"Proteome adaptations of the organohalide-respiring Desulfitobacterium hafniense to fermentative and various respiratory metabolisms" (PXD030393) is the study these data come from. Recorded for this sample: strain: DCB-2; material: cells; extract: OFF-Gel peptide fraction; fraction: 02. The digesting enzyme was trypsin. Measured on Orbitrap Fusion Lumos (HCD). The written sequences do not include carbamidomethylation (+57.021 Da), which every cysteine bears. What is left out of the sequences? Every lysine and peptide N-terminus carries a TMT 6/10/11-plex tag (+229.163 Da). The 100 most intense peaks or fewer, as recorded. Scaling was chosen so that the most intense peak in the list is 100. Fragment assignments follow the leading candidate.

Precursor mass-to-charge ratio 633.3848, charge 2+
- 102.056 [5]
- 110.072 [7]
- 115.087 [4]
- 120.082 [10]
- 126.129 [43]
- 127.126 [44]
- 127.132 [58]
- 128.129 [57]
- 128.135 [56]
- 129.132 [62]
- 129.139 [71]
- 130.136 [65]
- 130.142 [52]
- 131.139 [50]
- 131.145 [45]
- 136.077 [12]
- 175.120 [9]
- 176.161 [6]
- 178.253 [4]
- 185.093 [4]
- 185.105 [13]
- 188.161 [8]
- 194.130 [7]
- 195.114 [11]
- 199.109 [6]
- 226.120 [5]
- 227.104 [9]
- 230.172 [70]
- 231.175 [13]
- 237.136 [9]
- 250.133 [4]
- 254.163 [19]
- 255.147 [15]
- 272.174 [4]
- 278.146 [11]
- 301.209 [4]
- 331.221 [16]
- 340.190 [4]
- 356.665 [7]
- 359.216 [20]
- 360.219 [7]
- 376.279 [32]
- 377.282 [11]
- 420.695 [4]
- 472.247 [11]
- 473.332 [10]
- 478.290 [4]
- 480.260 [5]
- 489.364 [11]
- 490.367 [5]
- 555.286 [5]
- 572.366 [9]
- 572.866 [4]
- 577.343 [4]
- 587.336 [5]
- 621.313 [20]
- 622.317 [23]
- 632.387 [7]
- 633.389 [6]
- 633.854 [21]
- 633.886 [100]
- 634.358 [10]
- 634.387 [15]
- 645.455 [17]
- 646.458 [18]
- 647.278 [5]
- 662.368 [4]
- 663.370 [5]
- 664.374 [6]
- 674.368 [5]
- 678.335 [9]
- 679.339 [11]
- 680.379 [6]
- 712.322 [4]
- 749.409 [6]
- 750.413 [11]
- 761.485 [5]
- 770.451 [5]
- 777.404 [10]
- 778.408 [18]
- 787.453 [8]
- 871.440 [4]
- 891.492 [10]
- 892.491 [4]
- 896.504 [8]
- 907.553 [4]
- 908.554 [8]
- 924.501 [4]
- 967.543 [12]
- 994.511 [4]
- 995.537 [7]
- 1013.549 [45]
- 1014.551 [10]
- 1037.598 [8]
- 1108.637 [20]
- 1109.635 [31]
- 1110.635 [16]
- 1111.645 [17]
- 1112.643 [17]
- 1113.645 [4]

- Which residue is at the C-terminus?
  Lysine, i.e. K.

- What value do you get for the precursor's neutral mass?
  Neutral mass: 1264.755 Da; formula: (m/z − 1.00728) × 2.

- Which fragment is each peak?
  376.279  y1+
489.364  y2+
645.455  y4+
907.553  y6+
359.216  b1+
621.313  b3+
678.335  b4+
777.404  b5+
331.221  a1+
478.290  a2+
749.409  a5+
102.056  imm(E)
120.082  imm(F)
230.172  intact tag
126.129  tag reporter
127.126  tag reporter
127.132  tag reporter
128.129  tag reporter
128.135  tag reporter
129.132  tag reporter
129.139  tag reporter
130.136  tag reporter
130.142  tag reporter
131.139  tag reporter
131.145  tag reporter
231.175  intact tag isotope
360.219  b1+ isotope
377.282  y1+ isotope
490.367  y2+ isotope

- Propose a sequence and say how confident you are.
  EFDGVIK
How sure: 0.98
Lower-ranked matches: none close

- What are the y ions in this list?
  y1, y2, y4 and y6.